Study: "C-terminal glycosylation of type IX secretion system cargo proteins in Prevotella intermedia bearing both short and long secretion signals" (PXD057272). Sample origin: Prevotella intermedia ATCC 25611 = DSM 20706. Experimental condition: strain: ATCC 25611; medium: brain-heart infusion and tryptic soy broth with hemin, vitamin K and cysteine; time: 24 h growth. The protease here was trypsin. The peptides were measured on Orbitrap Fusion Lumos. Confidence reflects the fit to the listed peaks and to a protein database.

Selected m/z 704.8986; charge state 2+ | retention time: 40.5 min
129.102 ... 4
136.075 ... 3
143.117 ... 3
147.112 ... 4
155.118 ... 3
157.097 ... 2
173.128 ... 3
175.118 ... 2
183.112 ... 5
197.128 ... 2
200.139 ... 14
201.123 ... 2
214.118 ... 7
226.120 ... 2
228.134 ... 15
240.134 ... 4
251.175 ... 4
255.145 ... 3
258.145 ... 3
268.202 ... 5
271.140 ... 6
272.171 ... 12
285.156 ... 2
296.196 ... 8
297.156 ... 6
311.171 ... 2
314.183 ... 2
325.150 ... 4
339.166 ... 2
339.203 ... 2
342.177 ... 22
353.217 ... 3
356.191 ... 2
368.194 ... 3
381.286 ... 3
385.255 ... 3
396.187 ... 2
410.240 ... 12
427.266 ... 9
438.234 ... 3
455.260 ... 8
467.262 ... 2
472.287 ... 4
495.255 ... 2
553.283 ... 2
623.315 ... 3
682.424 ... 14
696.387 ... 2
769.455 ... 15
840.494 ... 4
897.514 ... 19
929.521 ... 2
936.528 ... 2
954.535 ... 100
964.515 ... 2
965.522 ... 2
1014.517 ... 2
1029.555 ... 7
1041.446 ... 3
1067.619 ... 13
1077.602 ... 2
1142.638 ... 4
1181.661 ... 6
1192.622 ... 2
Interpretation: AGVNIGGASPLSIPR (confidence 0.99)
Modified residues: none
Formula: C61H105N19O19
Mass error: -0.5 ppm
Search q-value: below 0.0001
Observed mass: 1407.783 Da
Stretches of unproven order: A1-V3, P10-L11
Marked peaks:
mz,ion
175.12,y1
272.17,y2
385.26,y3
472.29,y4
682.42,y6
769.46,y7
840.49,y8
897.51,y9
954.54,y10
1067.62,y11
1181.66,y12
228.13,b3
342.18,b4
455.26,b5
255.15,y2-NH3
936.53,y10-H2O
325.15,b4-NH3
438.23,b5-NH3
495.26,b6-NH3
623.32,b8-NH3
200.14,a3
314.18,a4
427.27,a5
696.39,p-NH3(2+)
129.10,internal-GV-CO
157.10,internal-GV
173.13,internal-LS-CO
183.11,internal-LS-H2O
201.12,internal-LS
214.12,internal-VN
271.14,internal-GVN
285.16,internal-NIG